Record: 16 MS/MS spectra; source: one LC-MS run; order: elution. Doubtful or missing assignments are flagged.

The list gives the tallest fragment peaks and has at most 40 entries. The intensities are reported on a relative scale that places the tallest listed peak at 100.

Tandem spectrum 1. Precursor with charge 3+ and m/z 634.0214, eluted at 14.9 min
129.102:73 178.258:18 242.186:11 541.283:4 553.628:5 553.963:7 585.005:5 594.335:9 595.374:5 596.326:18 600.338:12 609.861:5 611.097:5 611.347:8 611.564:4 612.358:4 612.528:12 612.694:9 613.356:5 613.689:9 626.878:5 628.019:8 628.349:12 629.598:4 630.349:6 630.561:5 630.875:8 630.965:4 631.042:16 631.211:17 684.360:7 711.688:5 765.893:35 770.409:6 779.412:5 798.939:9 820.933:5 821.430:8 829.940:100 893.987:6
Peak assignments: y4 = 541.283; y11^2+ = 684.360; y12^2+ +Y = 765.893; y13^2+ +K = 829.940; y13^3+ = 553.628; y14^2+ +K = 893.987; y14^3+ = 596.326; b2 +LK = 242.186; y13-H2O^2+ = 820.933; y13-NH3^2+ = 821.430; precursor-H2O^3+ = 628.019; precursor-NH3^3+ = 628.349; y13^3+ 13C = 553.963
Best hit: LKKYVRAEQKDRQHT [highly likely]
Calculated mass: 1899.0439 Da; Bond coverage: 5 of 14; Precursor neutral mass: 1899.042 Da; Order not fixed by the main ion series: V5-D11, R12-T15

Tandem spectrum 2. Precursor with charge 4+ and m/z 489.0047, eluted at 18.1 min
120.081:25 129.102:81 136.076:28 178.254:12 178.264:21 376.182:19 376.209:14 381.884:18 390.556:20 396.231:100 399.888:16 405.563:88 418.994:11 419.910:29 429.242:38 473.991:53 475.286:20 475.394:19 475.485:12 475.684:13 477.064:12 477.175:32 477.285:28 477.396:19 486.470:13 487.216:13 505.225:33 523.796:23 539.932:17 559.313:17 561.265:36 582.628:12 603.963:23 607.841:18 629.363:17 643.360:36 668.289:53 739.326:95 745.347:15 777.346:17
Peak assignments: y3 +NDK = 376.182; y4 +E = 505.225; y5 +Y = 668.289; y6 +A = 739.326; b8^2+ = 523.796; b9^3+ +P = 381.884; b10^2+ +A = 607.841; b10^3+ = 405.563; b11^2+ +A = 643.360; b11^3+ = 429.242; y1-H2O = 129.102; y4-H2O = 487.216; imm(F) = 120.081; imm(Y) = 136.076
Best hit: FERSKRKNPAAYENDK [highly likely]
Calculated mass: 1951.9864 Da; Bond coverage: 6 of 15; Precursor neutral mass: 1951.990 Da; Order not fixed by the main ion series: F1-N8, N14-K16

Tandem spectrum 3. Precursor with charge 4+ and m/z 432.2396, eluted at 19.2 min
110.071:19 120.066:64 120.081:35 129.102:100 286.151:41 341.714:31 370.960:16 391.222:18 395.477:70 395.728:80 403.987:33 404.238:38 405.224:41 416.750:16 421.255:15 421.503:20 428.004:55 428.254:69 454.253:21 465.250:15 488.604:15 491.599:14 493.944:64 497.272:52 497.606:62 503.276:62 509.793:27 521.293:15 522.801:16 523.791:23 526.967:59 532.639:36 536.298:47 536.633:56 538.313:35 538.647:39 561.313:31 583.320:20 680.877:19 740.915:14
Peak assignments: y1 +T = 120.066; y10^2+ = 583.320; b2 +RE = 286.151; b4 +FK = 561.313; b11^2+ = 680.877; b11^3+ = 454.253; b12^3+ +F = 503.276; b13^3+ +V = 536.298; a3 = 405.224; imm(F) = 120.081; b13^3+ 13C = 536.633
Best hit: REFKSEKGRNKFVT [highly likely]
Calculated mass: 1724.9322 Da; Bond coverage: 5 of 13; Precursor neutral mass: 1724.929 Da; Order not fixed by the main ion series: R1-E2, F3-K4, S5-K11

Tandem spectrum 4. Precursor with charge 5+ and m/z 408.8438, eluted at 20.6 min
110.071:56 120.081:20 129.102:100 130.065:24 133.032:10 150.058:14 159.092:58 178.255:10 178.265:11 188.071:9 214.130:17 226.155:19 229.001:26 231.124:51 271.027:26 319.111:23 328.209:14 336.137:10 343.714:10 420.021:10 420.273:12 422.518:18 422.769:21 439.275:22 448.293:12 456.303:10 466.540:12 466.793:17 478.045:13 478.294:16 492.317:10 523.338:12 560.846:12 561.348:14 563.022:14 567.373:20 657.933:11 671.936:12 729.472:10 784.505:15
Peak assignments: y1 +M = 150.058; y2 +W = 336.137; b2 +RG = 214.130; b4 +PK = 439.275; b5 +K = 567.373; b12^2+ = 671.936; b12^3+ = 448.293; b14^2+ +PK = 784.505; b14^3+ = 523.338; b6-H2O^2+ = 343.714; imm(H) = 110.071; imm(W) = 159.092
Best hit: RGPKKHLKRVAAPKHWM [highly likely]
Calculated mass: 2039.1840 Da; Bond coverage: 7 of 16; Precursor neutral mass: 2039.183 Da; Order not fixed by the main ion series: R1-G2, P3-K4, H6-A12, P13-K14

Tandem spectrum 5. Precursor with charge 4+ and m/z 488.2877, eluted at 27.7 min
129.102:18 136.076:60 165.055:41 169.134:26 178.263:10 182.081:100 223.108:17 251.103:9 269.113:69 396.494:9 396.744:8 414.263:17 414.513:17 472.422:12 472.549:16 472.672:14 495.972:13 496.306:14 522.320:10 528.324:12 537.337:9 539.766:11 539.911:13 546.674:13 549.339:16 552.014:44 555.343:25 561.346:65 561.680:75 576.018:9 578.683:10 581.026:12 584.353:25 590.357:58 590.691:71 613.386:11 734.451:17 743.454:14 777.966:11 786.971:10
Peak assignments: y1 +Y = 182.081; y2 +S = 269.113; b13^2+ = 743.454; b13^3+ = 495.972; b14^3+ +P = 528.324; b15^3+ +V = 561.346; b16^3+ +S = 590.357; y2-H2O = 251.103; b13-H2O^2+ = 734.451; imm(Y) = 136.076; b13^3+ 13C = 496.306; b15^3+ 13C = 561.680; b16^3+ 13C = 590.691
Best hit: PRGFLVKRSKKSTPVSY [highly likely]
Calculated mass: 1949.1211 Da; Bond coverage: 4 of 16; Precursor neutral mass: 1949.122 Da; Order not fixed by the main ion series: P1-T13

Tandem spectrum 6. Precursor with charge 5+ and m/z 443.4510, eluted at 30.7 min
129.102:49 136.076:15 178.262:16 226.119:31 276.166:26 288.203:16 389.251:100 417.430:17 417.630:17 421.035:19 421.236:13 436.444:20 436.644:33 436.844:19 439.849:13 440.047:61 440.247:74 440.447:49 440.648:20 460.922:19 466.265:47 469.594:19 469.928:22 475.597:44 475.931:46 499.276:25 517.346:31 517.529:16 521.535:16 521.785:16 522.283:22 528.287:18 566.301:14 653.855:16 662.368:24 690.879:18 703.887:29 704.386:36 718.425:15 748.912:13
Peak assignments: y2 +RL = 288.203; y3 +T = 389.251; y4 +K = 517.346; y6 +SN = 718.425; b10^2+ = 662.368; b11^3+ +T = 475.597; b12^3+ +A = 499.276; b13^3+ +S = 528.287; b14^3+ +N = 566.301; b10-NH3^2+ = 653.855; b11-H2O^2+ = 703.887; precursor-H2O^5+ = 439.849; precursor-NH3^5+ = 440.047; imm(Y) = 136.076; precursor-NH3^5+ 13C = 440.247; precursor-NH3^5+ 13C2 = 440.447; precursor-NH3^5+ 13C3 = 440.648; b11^3+ 13C = 475.931; b11-H2O^2+ 13C = 704.386
Best hit: LTYRRRLSYNTASNKTRL [highly likely]
Calculated mass: 2212.2189 Da; Bond coverage: 7 of 17; Precursor neutral mass: 2212.219 Da; Order not fixed by the main ion series: L1-N10, R17-L18

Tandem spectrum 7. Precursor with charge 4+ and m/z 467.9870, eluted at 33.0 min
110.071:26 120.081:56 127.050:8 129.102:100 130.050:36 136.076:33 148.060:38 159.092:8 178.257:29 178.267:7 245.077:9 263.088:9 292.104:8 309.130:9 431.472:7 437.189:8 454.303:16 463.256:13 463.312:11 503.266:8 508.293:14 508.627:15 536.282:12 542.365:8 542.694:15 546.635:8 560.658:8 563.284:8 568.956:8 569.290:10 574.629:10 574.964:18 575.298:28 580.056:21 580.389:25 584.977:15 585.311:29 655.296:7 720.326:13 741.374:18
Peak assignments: y1 +E = 148.060; y2 +D = 263.088; b3 +GNH = 309.130; b4 +Q = 437.189; b6 +FA = 655.296; b14^3+ = 536.282; b15^3+ +D = 574.629; y1-H2O = 130.050; y2-H2O = 245.077; b3-NH3 = 292.104; imm(H) = 110.071; imm(F) = 120.081; imm(Y) = 136.076; b15^3+ 13C = 574.964; b15^3+ 13C2 = 575.298
Best hit: GNHQFAKYKSFKVADE [highly likely]
Calculated mass: 1867.9217 Da; Bond coverage: 5 of 15; Precursor neutral mass: 1867.919 Da; Order not fixed by the main ion series: G1-H3, F5-A6, K7-A14

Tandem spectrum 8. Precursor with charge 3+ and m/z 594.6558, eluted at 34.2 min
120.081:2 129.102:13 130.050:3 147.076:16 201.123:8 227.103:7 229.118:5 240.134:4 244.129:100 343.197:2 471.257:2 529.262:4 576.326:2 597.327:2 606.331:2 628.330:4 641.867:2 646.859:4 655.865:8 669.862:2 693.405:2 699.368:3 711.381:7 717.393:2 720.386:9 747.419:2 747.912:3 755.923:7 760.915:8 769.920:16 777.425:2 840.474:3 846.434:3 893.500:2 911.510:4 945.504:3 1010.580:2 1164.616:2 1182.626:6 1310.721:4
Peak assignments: y1 +Q = 147.076; y2 +P = 244.129; y3 +V = 343.197; y14^2+ = 777.425; b2 +VE = 229.118; b5 +KGD = 529.262; b6 +V = 628.330; b7 +A = 699.368; b8 +F = 846.434; b9 +V = 945.504; b12^2+ +KHQ = 669.862; b13^2+ +T = 720.386; b14^2+ +V = 769.920; y1-NH3 = 130.050; y2-NH3 = 227.103; b13-H2O^2+ = 711.381; b14-H2O^2+ = 760.915; a2 = 201.123; imm(F) = 120.081
Best hit: VEKGDVAFVKHQTVPQ [almost certain]
Calculated mass: 1780.9472 Da; Bond coverage: 10 of 15; Precursor neutral mass: 1780.946 Da; Order not fixed by the main ion series: V1-E2, K3-D5, K10-Q12

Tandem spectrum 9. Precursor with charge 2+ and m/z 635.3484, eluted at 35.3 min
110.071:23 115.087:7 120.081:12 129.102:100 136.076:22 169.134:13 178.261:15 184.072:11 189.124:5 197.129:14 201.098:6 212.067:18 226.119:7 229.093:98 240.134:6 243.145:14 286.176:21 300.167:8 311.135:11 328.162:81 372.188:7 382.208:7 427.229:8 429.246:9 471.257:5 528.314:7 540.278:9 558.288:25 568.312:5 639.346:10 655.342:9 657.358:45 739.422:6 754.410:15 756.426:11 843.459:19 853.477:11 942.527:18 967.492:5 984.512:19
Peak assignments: y2 +VA = 189.124; y3 +P = 286.176; y6 +NKE = 657.358; y7 +V = 756.426; y8 +S = 843.459; y9 +V = 942.527; b2 +NN = 229.093; b3 +V = 328.162; b4 +V = 427.229; b9 = 984.512; y6-H2O = 639.346; b2-NH3 = 212.067; b3-NH3 = 311.135; b9-NH3 = 967.492; a2 = 201.098; a3 = 300.167; int PV-CO = 169.134; int PV = 197.129; int NK = 243.145; int NKE = 372.188; int SVNK = 429.246; int VNKE = 471.257
Best hit: NNVVSVNKEPVA [highly likely]
Calculated mass: 1268.6725 Da; Bond coverage: 7 of 11; Precursor neutral mass: 1268.682 Da; Order not fixed by the main ion series: N7-E9, V11-A12

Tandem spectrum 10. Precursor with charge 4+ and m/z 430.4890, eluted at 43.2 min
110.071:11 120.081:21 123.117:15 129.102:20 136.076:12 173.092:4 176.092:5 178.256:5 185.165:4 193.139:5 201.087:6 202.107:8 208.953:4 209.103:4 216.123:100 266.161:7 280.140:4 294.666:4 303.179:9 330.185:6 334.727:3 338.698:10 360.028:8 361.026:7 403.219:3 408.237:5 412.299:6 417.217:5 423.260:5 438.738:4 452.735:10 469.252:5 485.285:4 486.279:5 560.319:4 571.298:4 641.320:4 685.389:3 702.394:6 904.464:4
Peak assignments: y3 +KYL = 423.260; y4 +H = 560.319; y6 +AA = 702.394; b4 = 486.279; b7^2+ +FAE = 417.217; b8 +A = 904.464; b8^2+ = 452.735; b4-NH3 = 469.252; int AAH = 280.140; int AAHK = 408.237; imm(H) = 110.071; imm(F) = 120.081; imm(Y) = 136.076
Best hit: RKSNFAEALAAHKYL [highly likely]
Calculated mass: 1717.9264 Da; Bond coverage: 6 of 14; Precursor neutral mass: 1717.927 Da; Order not fixed by the main ion series: R1-N4, F5-E7, K13-L15

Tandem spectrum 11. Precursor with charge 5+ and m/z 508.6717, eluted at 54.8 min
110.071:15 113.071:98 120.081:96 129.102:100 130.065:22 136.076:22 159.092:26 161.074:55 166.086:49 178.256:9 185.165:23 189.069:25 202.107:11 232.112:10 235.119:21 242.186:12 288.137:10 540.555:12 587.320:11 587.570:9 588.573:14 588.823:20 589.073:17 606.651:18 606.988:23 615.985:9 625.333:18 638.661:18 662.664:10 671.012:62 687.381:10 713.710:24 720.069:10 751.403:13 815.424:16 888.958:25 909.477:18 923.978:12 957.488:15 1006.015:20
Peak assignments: y1 +F = 166.086; y9^2+ = 625.333; y12^2+ +HKD = 815.424; y13^2+ +F = 888.958; y14^2+ +H = 957.488; y14^3+ = 638.661; y15^2+ +P = 1006.015; y15^3+ = 671.012; y16^3+ +K = 713.710; y17^3+ +L = 751.403; b2 +GM = 189.069; b3 +V = 288.137; a2 = 161.074; int PH = 235.119; int LK = 242.186; imm(H) = 110.071; imm(F) = 120.081; imm(W) = 159.092
Best hit: GMVLKPHFHKDWQRRVATWF [highly likely]
Calculated mass: 2538.3219 Da; Bond coverage: 9 of 19; Precursor neutral mass: 2538.322 Da; Order not fixed by the main ion series: G1-M2, H9-D11, W12-W19

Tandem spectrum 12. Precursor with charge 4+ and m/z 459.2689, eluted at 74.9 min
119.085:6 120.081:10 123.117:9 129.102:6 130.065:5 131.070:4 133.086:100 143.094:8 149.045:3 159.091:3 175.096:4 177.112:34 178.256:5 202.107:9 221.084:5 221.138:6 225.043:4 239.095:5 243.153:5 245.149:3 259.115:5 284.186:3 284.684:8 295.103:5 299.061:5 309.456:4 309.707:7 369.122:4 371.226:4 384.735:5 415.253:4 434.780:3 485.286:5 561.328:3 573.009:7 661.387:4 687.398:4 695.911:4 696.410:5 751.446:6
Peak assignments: y10^2+ = 561.328; y12^2+ +SL = 661.387; b11^2+ = 687.398; b12^2+ +K = 751.446; imm(F) = 120.081; imm(W) = 159.091
Best hit: ARVWSLMRFLIKGSVA [highly likely]
Calculated mass: 1833.0447 Da; Bond coverage: 4 of 15; Precursor neutral mass: 1833.046 Da; Order not fixed by the main ion series: A1-W4, S5-L6, M7-I11, G13-A16

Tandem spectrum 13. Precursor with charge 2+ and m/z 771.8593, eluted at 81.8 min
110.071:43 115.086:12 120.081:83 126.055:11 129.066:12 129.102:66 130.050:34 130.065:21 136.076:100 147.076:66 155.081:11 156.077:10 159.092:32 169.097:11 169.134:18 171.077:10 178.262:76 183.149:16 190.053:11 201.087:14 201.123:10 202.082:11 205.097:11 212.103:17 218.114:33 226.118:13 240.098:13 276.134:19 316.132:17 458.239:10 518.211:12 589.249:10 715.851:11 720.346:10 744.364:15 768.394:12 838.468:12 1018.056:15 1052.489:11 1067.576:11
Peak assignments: y1 +Q = 147.076; y2 +A = 218.114; b2 +FG = 205.097; b3 +A = 276.134; b10 = 1052.489; y1-H2O = 129.066; y1-NH3 = 130.050; y2-NH3 = 201.087; int PAM(+15.99) = 316.132; int PAM(+15.99)MA = 518.211; int PAM(+15.99)MAA = 589.249; imm(F) = 120.081
Best hit: FGAFSINPAM(+15.99)MAAAQ [more likely than not] or FGAFSINPAMM(+15.99)AAAQ [less likely]
Precursor neutral mass: 1541.704 Da

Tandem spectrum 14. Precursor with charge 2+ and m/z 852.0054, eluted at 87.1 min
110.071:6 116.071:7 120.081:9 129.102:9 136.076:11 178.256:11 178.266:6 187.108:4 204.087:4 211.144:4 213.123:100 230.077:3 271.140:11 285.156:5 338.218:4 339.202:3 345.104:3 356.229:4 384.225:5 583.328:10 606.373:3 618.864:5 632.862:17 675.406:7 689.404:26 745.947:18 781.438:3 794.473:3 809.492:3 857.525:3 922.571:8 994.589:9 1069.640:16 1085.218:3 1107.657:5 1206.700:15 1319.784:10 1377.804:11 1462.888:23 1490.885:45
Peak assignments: y1 +P = 116.071; y2 +P = 213.123; y7 = 809.492; y8 +I = 922.571; y9 +F = 1069.640; y10 +H = 1206.700; y11 +L = 1319.784; b3 +VNG = 271.140; b4 +I = 384.225; b7 +LHF = 781.438; b10^2+ +IDR = 583.328; b11^2+ +V = 632.862; b12 +L = 1377.804; b12^2+ = 689.404; b13 +L = 1490.885; b13^2+ = 745.947; b14^2+ +P = 794.473; a4 = 356.229; a13 = 1462.888; int LP = 211.144; int NGI = 285.156; imm(H) = 110.071; imm(F) = 120.081
Best hit: VNGILHFIDRVLLPP [almost certain]
Calculated mass: 1701.9930 Da; Bond coverage: 11 of 14; Precursor neutral mass: 1701.996 Da; Order not fixed by the main ion series: V1-G3, D9-R10

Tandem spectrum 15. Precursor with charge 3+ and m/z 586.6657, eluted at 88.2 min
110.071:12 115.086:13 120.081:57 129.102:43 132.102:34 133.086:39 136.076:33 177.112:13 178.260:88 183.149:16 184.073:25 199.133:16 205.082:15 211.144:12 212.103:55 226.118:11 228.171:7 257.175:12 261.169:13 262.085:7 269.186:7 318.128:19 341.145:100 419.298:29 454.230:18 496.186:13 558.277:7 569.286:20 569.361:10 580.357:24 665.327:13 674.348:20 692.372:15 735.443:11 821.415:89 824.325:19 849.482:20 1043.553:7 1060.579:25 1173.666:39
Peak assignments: y1 +I = 132.102; b2 +IP = 211.144; b7 = 735.443; b8 +N = 849.482; b10 +PN = 1060.579; b11 +I = 1173.666; b10-NH3 = 1043.553; a2 = 183.149
Best hit: IPPSILNNPNIPNEII [highly likely]
Calculated mass: 1756.9723 Da; Bond coverage: 6 of 15; Precursor neutral mass: 1756.975 Da; Order not fixed by the main ion series: I1-P2, P3-N7, P9-N10, P12-I15
Likely co-fragmented peptide: M(+15.99)NSFVNDIFERIAGE (3+), giving y2 = 205.082; b2 = 262.085; b4 = 496.186; y6 = 674.348; y7 = 821.415; b7 = 824.325

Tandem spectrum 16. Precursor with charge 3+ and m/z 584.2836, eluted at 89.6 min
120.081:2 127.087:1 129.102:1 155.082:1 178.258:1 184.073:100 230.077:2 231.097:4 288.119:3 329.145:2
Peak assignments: y2 +PD = 231.097; y3 +G = 288.119; b2 +ND = 230.077; b3 +V = 329.145; imm(F) = 120.081
Best hit: NDVAWNFEKFLVGPD [highly likely]
Calculated mass: 1749.8362 Da; Bond coverage: 4 of 14; Precursor neutral mass: 1749.829 Da; Order not fixed by the main ion series: N1-D2, A4-V12, P14-D15

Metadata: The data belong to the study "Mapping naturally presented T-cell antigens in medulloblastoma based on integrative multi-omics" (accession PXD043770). Sample species: Homo sapiens. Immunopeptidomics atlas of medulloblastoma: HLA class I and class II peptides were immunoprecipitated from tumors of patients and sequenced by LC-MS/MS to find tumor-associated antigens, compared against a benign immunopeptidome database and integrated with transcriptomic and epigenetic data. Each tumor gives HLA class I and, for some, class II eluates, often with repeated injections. No protease step here; the peptides were measured undigested. The spectra come from Orbitrap Fusion Lumos, and fragmentation was by HCD.